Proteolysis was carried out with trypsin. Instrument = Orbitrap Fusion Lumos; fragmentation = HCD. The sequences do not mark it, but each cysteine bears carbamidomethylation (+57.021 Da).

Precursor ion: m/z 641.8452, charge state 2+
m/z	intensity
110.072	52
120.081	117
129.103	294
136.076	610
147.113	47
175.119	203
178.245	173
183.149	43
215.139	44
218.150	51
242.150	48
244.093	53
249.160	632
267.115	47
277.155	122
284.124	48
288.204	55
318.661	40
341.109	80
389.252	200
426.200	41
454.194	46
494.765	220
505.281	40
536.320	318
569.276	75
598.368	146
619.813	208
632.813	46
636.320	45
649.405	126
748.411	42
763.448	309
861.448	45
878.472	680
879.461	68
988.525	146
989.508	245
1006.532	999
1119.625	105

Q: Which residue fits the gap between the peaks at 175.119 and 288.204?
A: Taking the difference yields 113.085, in agreement with leucine or isoleucine (L/I), residue mass 113.084.

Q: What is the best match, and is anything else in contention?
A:
1. YLQDNLFTIR, 0.99

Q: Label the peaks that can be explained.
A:
| m/z | ion |
|---|---|
| 1006.532 | y(8) |
| 878.472 | y(7) |
| 249.160 | a(2) |
| 136.076 | Y immonium |
| 536.320 | y(4) |
| 763.448 | y(6) |
| 989.508 | y(8)-NH3 |
| 494.765 | y(8)-H2O²⁺ |
| 175.119 | y(1) |
| 389.252 | y(3) |
| 988.525 | y(8)-H2O |
| 649.405 | y(5) |
| 277.155 | b(2) |
| 120.081 | F immonium |
| 1119.625 | y(9) |
| 288.204 | y(2) |
| 244.093 | internal QD |
| 242.150 | internal LQ |
| 861.448 | y(7)-NH3 |
| 215.139 | internal TI |

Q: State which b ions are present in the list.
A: b2.